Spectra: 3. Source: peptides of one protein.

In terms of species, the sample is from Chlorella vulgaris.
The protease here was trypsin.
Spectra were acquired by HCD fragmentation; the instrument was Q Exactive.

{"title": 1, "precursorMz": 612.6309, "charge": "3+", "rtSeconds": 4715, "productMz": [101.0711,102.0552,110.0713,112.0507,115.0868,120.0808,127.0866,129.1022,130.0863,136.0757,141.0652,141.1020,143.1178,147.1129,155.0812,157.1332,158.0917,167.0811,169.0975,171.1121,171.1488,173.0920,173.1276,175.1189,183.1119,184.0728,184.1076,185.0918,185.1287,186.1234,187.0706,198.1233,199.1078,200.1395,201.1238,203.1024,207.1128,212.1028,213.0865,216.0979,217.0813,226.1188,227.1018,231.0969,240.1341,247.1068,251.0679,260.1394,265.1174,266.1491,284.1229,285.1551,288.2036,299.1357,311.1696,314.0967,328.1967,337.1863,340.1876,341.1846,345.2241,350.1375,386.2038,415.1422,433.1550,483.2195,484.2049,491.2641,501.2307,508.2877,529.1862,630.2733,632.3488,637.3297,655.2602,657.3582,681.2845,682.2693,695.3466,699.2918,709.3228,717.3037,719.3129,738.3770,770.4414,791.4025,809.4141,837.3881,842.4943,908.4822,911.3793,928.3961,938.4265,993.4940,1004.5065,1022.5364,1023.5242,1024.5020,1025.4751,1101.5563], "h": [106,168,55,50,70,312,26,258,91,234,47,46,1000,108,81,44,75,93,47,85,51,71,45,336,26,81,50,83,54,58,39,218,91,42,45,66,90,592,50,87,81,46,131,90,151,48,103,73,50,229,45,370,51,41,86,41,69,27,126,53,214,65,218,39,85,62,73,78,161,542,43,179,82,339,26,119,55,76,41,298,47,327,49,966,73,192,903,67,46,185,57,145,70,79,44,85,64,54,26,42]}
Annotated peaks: 175.1189: y1 +R; 288.2036: y2 +I; 345.2241: y3 +G; 508.2877: y4 +Y; 637.3297: y5 +E; 738.3770: y6 +T; 809.4141: y7 +A; 908.4822: y8 +V; 171.1121: b1 +[Carbamidomethyl]-L; 285.1551: b2 +N; 386.2038: b3 +T; 501.2307: b4 +D; 630.2733: b5 +E; 717.3037: b6 +S; 928.3961: b8 +PN; 158.0917: y1-NH3; 328.1967: y3-NH3; 491.2641: y4-NH3; 791.4025: y7-H2O; 1004.5065: y9-H2O; 483.2195: b4-H2O; 484.2049: b4-NH3; 699.2918: b6-H2O; 911.3793: b8-NH3; 143.1178: a1; 155.0812: internal AT-H2O; 167.0811: internal SP-H2O; 173.0920: internal AT; 184.1076: internal PN-CO; 185.0918: internal SP; 203.1024: internal TE-CO; 212.1028: internal PN; 213.0865: internal TE-H2O; 216.0979: internal NT; 217.0813: internal TD; 231.0969: internal TE; 299.1357: internal SPN; 311.1696: internal PNV; 433.1550: internal TDES; 102.0552: imm. E; 136.0757: imm. Y
Candidate sequences: {"[Carbamidomethyl]-LNTDESPNVATEYGIR": "90%"}

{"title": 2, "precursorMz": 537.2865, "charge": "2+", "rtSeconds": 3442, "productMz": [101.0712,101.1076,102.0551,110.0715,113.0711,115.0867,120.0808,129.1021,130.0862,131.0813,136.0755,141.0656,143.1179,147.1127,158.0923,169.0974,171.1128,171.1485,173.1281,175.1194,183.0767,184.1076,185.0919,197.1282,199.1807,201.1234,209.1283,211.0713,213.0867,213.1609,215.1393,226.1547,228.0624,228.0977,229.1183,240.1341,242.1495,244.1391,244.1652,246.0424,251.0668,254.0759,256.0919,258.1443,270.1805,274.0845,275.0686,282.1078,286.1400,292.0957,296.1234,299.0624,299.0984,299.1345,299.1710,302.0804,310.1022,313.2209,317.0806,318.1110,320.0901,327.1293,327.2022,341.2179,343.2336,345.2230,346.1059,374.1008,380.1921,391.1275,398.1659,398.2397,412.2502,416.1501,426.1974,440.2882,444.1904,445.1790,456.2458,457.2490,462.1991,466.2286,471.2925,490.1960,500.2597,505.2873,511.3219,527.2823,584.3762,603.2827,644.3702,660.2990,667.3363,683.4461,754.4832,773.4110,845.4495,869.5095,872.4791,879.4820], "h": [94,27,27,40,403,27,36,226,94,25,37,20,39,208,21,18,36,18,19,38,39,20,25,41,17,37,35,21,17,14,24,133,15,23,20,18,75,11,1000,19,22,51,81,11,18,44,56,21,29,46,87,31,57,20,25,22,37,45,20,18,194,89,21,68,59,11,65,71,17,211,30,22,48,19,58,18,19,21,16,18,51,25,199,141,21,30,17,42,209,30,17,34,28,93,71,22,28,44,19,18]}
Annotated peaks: 147.1127: y1 +K; 244.1652: y2 +P; 343.2336: y3 +V; 471.2925: y5 +GA; 584.3762: y6 +I; 683.4461: y7 +V; 754.4832: y8 +A; 869.5095: y9 +D; 320.0901: b2 +[Carbamidomethyl]-M[Oxidation]D; 391.1275: b3 +A; 490.1960: b4 +V; 603.2827: b5 +I; 660.2990: b6 +G; 129.1021: y1-H2O; 130.0862: y1-NH3; 226.1547: y2-H2O; 256.0919: b2-CH4SO; 302.0804: b2-H2O; 327.1293: b3-CH4SO; 426.1974: b4-CH4SO; 667.3363: b7-CH4SO; 292.0957: a2; 462.1991: a4; 505.2873: precursor-CH4SO++; 143.1179: internal AV-CO; 171.1128: internal AV; 197.1282: internal VP; 213.1609: internal VI; 242.1495: internal IGA; 270.1805: internal VIG; 286.1400: internal DAV; 341.2179: internal AVIG; 101.1076: imm. K
Candidate sequences: {"[Carbamidomethyl]-M[Oxidation]DAVIGAVPK": "90%"}

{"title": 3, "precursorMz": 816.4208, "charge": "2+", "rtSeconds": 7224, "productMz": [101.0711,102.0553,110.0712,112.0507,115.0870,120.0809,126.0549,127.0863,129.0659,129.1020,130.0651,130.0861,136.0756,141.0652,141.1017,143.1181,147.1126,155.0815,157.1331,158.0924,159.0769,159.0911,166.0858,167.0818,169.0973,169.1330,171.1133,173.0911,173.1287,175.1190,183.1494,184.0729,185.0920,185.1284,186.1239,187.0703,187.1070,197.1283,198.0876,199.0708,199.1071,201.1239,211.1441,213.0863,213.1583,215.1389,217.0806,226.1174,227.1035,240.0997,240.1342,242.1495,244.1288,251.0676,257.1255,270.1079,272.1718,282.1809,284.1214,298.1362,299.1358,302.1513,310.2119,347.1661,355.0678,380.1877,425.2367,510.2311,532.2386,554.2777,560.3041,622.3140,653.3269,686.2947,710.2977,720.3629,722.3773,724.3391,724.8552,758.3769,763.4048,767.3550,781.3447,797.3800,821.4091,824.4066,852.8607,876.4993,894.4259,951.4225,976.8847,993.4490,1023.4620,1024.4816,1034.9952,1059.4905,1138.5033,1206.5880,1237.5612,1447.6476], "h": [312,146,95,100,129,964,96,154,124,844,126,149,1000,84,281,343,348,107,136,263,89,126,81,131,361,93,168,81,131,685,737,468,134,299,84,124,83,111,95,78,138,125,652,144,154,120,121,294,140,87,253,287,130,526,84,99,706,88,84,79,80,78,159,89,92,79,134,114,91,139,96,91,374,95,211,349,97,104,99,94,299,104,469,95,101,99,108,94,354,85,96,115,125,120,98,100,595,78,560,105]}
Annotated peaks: 175.1190: y1 +R; 347.1661: y3 +GD; 510.2311: y4 +Y; 710.2977: y6 +AE; 781.3447: y7 +A; 894.4259: y8 +I; 1023.4620: y9 +E; 1138.5033: y10 +D; 1237.5612: y11 +V; 185.1284: b2 +IA; 282.1809: b3 +P; 158.0924: y1-NH3; 157.1331: a2; 310.2119: internal PLV; 425.2367: internal PLVD; 554.2777: internal PLVDE; 102.0553: imm. E; 136.0756: imm. Y
Candidate sequences: {"IAPLVDEIAAEYGDR": "99%"}

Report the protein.
Thioredoxin domain-containing protein (D9Q98_004312, A0A9D4TS18).

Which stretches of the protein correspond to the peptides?
IAPLVDEIAAEYGDR (94-108), LNTDESPNVATEYGIR (114-129), MDAVIGAVPK (143-152).

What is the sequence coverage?
25% coverage, from 41 of 164 residues.